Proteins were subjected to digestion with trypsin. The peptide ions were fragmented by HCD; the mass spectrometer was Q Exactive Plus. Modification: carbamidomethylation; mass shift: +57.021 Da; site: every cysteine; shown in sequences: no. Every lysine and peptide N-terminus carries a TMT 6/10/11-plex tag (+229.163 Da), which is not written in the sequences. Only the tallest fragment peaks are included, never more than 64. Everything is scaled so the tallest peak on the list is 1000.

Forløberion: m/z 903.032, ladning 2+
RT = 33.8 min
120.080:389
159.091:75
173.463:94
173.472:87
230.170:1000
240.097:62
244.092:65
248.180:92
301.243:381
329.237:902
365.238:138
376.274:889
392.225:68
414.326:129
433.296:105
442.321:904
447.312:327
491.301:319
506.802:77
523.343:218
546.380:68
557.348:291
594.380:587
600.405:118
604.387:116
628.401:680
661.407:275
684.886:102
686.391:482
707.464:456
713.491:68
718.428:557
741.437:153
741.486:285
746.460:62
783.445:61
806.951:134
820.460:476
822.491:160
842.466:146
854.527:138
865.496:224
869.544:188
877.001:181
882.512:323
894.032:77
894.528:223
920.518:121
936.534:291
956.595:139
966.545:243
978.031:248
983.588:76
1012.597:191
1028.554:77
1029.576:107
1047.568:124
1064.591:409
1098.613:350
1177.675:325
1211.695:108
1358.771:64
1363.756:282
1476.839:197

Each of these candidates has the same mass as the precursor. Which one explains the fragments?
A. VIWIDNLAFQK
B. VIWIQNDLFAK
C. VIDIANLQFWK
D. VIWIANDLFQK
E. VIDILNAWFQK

Result: B, VIWIQNDLFAK. How many b and y ions match? 9 for A, 19 for B, 8 for C, 9 for D and 6 for E.

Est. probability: 90%
Fragment assignments: 120.080 (imm F), 159.091 (imm W), 230.170 (tag ion), 301.243 (a1), 329.237 (b1), 376.274 (y1), 414.326 (a2), 442.321 (b2), 447.312 (y2), 594.380 (y3), 600.405 (a3), 628.401 (b3), 707.464 (y4), 713.491 (a4), 741.486 (b4), 822.491 (y5), 869.544 (b5), 894.032 (parent-H2O^2), 894.528 (parent-NH3^2), 936.534 (y6), 983.588 (b6), 1047.568 (y7-NH3), 1064.591 (y7), 1098.613 (b7), 1177.675 (y8), 1211.695 (b8), 1358.771 (b9), 1363.756 (y9), 1476.839 (y10)